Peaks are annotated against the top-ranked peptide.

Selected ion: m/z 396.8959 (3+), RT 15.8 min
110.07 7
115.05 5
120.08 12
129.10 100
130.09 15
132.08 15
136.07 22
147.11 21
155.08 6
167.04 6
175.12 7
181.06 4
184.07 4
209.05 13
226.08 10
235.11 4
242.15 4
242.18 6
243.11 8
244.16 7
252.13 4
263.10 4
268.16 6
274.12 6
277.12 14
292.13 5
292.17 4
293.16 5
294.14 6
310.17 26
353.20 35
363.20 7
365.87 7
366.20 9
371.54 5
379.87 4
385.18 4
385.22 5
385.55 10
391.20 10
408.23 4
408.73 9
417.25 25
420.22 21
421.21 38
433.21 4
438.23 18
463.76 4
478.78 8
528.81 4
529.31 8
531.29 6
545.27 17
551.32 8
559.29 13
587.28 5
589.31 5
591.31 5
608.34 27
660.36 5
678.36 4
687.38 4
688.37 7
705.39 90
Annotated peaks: 147.11 -> y1 +K, 310.17 -> y2 +Y, 438.23 -> y3 +Q, 551.32 -> y4 +L, 608.34 -> y5 +G, 705.39 -> y6 +P, 353.20 -> y6++, 417.25 -> y7++ +K, 243.11 -> b2 +NQ, 129.10 -> y1-H2O, 130.09 -> y1-NH3, 292.17 -> y2-H2O, 420.22 -> y3-H2O, 421.21 -> y3-NH3, 591.31 -> y5-NH3, 688.37 -> y6-NH3, 408.73 -> y7-NH3++, 529.31 -> y9-NH3++, 226.08 -> b2-NH3, 155.08 -> int(PG), 242.15 -> int(QL), 242.18 -> int(LK), 268.16 -> int(PGL), 292.13 -> int(QY), 559.29 -> int(PGLQY), 136.07 -> imm Y
Sequence: NQLKPGLQYK
Posterior probability: 0.99
Theoretical neutral mass: 1187.6663 Da | Mass error: -0.3 ppm | Cleavages seen: 8 of 9 | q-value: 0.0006 | From protein: Interleukin enhancer-binding factor 3 (ILF3, Q12906) | Position in protein: 410-419 | Specificity: one end was not made by the enzyme | Stretches of unproven order: N1-Q2

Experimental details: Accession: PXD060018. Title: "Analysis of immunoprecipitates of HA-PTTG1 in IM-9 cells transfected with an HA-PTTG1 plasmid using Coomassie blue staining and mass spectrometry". The sample under study is from Homo sapiens. Recorded for this sample: strain: IM-9; material: cells; genotype: overexpression of HA-PTTG1; treatment: anti-HA immunoprecipitation (bait HA-PTTG1); extract: anti-HA agarose immunoprecipitate, SDS-PAGE gel bands. Protein cleavage by trypsin. Peptides were fragmented with HCD and the spectra were recorded on LTQ Orbitrap.